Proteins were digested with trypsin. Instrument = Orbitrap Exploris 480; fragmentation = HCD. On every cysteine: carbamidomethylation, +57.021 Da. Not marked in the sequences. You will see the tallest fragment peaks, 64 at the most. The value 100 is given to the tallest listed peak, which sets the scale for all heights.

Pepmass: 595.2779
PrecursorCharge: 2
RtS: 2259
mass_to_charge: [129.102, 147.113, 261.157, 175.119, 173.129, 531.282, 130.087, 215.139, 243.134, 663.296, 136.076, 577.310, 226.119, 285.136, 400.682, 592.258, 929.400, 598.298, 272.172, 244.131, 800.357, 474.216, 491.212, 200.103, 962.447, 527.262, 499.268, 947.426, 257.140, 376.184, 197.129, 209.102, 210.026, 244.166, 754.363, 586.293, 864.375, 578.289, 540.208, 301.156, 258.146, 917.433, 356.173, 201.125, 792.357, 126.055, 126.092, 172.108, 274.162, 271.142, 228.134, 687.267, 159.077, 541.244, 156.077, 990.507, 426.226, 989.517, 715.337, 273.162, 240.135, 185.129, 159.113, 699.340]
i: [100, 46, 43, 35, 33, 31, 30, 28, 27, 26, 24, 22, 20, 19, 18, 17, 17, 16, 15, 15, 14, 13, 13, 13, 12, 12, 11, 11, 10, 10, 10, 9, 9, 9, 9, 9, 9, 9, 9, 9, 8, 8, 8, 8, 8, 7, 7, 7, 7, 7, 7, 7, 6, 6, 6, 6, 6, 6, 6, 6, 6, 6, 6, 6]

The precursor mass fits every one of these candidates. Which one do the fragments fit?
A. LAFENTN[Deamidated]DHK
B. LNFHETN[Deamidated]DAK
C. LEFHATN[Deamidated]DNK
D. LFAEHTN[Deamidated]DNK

It is C, LEFHATN[Deamidated]DNK.

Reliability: confident, 98%
Fragment ions: 129.102 y(1)-H2O, 130.087 y(1)-NH3, 147.113 y(1), 215.139 a(2), 243.134 b(2), 244.131 y(2)-NH3, 261.157 y(2), 356.173 internal FHA, 376.184 y(3), 400.682 y(7) 2+, 474.216 y(8) 2+, 491.212 y(4), 499.268 a(4), 527.262 b(4), 592.258 y(5), 598.298 b(5), 663.296 y(6), 800.357 y(7), 929.400 b(8), 947.426 y(8)